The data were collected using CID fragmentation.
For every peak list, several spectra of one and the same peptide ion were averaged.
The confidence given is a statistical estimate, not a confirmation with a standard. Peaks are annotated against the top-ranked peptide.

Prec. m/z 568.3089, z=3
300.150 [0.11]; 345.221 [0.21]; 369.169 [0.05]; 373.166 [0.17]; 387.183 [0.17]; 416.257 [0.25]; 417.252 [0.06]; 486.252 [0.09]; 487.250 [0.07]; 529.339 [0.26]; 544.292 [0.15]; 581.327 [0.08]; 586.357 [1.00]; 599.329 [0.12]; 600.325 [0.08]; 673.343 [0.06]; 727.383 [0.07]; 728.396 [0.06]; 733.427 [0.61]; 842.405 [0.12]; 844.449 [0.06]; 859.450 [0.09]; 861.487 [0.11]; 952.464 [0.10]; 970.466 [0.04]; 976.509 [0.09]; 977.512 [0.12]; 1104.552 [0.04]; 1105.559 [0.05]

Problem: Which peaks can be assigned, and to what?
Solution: 345.221 y3, 416.257 y4, 529.339 y5, 586.357 y6, 733.427 y7, 861.487 y8, 976.509 y9, 1104.552 y10, 373.166 b4, 486.252 b5, 599.329 b6, 727.383 b7, 842.405 b8, 970.466 b9, 844.449 y8-NH3, 600.325 y11-H2O(2+), 581.327 b6-H2O, 952.464 b9-H2O, 300.150 internal ADL, 417.252 y4 iso1, 728.396 b7 iso1, 1105.559 y10 iso1

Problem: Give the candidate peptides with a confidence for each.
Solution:
#1 SVADLLQDQFGLALGR, firm

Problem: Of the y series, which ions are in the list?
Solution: y3, y4, y5, y6, y7, y8, y9 and y10.

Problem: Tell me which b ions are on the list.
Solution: b4, b5, b6, b7, b8 and b9.